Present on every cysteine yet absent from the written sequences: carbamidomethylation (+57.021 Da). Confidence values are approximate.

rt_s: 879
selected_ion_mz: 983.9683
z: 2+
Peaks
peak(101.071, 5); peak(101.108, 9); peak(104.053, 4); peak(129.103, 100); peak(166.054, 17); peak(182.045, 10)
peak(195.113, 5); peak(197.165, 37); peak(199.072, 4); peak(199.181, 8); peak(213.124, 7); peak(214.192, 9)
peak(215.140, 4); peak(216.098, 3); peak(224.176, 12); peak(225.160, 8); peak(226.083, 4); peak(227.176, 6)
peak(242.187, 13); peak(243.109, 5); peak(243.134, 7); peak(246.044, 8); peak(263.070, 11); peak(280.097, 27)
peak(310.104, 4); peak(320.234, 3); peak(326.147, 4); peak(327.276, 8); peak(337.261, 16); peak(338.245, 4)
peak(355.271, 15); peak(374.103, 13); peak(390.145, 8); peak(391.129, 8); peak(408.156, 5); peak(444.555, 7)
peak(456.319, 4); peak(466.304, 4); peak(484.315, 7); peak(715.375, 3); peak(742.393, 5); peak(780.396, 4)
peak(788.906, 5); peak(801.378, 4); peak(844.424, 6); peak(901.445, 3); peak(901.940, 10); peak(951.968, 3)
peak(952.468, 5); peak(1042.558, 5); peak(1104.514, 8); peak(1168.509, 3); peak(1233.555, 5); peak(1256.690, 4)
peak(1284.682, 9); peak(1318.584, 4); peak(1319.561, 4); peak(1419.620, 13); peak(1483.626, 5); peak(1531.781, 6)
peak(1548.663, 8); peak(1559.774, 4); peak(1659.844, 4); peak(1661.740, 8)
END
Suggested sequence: KLLEGEESRLESGMQNM[+15.9949]
Conf.: 99%
PTMs: oxidation on M17
Formula: C79H135N23O31S2
Calculated mass: 1965.9136 Da
Precursor error: +4.3 ppm
Bonds covered: 9 of 16
Organism: Homo sapiens
Stretches of unproven order: K1-L2, G5-E7, S8-R9, L10-E11, S12-M14
Marked peaks:
ion	m/z
y2+	280.097
y1+	166.054
b3-H2O+	337.261
b3+	355.271
b2+	242.187
y13-CH4SO+	1419.620
b2-H2O+	224.176
y2-NH3+	263.070
a2+	214.192
a1+	101.108
b11+	1284.682
y3-H2O+	390.145
y15-CH4SO+	1661.740
y3-NH3+	391.129
b2-NH3+	225.160
y10-CH4SO+	1104.514
a3+	327.276
y14-CH4SO+	1548.663
b4+	484.315
b15++	844.424
a14+	1531.781
y11-CH4SO+	1233.555
immonium Q	101.071
b9+	1042.558
parent-CH4SO++ 13C	952.468
y13+	1483.626
y3+	408.156
b4-H2O+	466.304
a4+	456.319
a11+	1256.690
b3-NH3+	338.245
immonium M	104.053
b14++	780.396
b14+	1559.774
parent-CH4SO++	951.968
y10+	1168.509
y2-CH4SO+	216.098
b16++	901.445

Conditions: Sample from Homo sapiens. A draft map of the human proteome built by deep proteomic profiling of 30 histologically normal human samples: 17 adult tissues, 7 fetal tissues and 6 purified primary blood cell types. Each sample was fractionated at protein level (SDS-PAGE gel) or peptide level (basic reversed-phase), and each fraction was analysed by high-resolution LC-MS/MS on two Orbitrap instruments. Sample details: clinical group: histologically normal; time: fetal; material: ovary; extract: basic reversed-phase peptide fractionation; method: basic reversed-phase fractionation, LTQ Orbitrap Velos; fraction: 14. Fragmentation technique: HCD.